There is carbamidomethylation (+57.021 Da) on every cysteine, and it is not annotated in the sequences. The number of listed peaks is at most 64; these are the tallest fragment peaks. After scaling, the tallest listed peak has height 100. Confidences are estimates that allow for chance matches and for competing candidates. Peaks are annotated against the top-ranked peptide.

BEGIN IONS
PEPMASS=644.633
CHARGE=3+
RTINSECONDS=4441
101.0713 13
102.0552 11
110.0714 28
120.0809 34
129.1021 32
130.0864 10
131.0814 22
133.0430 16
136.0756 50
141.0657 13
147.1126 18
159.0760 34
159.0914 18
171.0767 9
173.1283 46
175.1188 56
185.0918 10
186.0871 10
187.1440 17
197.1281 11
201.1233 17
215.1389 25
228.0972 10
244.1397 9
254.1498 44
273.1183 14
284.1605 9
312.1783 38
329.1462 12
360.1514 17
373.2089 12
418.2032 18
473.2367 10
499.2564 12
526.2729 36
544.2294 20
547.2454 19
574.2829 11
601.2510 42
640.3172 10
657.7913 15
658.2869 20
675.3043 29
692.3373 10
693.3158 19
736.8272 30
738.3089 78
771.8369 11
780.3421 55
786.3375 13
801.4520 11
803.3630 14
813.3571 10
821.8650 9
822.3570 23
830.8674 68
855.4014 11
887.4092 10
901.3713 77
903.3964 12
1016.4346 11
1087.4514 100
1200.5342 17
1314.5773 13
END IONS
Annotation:
175.1188: y_1
312.1783: y_2
601.2510: y_4
738.3089: y_5
901.3713: y_6
1087.4514: y_7
544.2294: y_7^2
1200.5342: y_8
1314.5773: y_9
657.7913: y_9^2
693.3158: y_10^2
736.8272: y_11^2
780.3421: y_12^2
830.8674: y_13^2
887.4092: y_14^2
159.0760: b_2
373.2089: b_4
771.8369: y_12-NH3^2
821.8650: y_13-H2O^2
822.3570: y_13-NH3^2
141.0657: b_2-H2O
254.1498: b_3-H2O
131.0814: a_2
173.1283: int(SI-CO)
186.0871: int(AN)
187.1440: int(IT-CO)
197.1281: int(IT-H2O)
201.1233: int(SI)
215.1389: int(IT)
273.1183: int(SAN)
360.1514: int(SSAN)
102.0552: imm. E
110.0714: imm. H
133.0430: imm. C(cam)
136.0756: imm. Y
159.0914: imm. W
658.2869: y_9^2+i
Possible sequences:
  ASITSSANIWYHCEHR [secure, 99%]
Elemental formula: C83H122N26O26S; Explained intensity: 73%; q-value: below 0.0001; Protein match: Inositol 1,4,5-triphosphate receptor associated 1 (Irag1, Q9WUX5); Residues: 564-579; Precursor neutral mass: 1930.877 Da; Residues the ladder does not order: A1-S2, C13-E14

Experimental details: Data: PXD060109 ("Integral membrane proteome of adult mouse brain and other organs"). Species sampled: Mus musculus. The protease used was trypsin.